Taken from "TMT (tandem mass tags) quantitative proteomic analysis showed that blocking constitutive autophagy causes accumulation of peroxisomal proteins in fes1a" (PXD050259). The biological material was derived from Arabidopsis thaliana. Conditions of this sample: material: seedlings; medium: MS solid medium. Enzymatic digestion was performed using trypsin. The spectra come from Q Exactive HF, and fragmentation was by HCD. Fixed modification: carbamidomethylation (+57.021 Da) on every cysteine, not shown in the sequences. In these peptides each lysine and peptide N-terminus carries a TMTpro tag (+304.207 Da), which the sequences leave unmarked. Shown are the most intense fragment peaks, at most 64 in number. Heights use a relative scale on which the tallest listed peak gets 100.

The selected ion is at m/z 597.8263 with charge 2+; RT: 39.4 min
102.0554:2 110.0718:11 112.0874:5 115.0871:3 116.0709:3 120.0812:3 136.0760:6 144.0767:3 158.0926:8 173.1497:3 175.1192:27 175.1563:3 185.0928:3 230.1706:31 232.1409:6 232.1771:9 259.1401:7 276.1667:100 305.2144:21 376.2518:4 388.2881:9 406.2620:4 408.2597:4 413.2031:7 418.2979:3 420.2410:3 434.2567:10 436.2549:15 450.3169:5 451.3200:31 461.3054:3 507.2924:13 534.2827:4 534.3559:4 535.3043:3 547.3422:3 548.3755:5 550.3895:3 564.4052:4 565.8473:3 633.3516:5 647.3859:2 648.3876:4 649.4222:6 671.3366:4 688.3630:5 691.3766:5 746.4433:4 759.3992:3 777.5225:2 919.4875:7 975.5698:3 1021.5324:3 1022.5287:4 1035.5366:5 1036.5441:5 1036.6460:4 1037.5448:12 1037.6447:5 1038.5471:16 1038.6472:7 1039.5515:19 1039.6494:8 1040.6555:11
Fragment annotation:
175.12 y(1)
276.17 y(2)
688.36 y(6)
759.40 y(7)
436.25 b(1)
507.29 b(2)
691.38 b(4)
919.49 b(6)
158.09 y(1)-NH3
259.14 y(2)-NH3
671.34 y(6)-NH3
408.26 a(1)
413.20 int PSLD
112.09 imm R-NH3
305.21 whole tag
Proposed peptides:
* MAPSLDTR - 0.98
Formula: C44[13C]7H88N12[15N]2O16S | Mass error: -1.5 ppm | Matched intensity: 43% | Bonds covered: 5 of 7 | Neutral mass: 1193.638 Da | Cleavage: one end was not made by the enzyme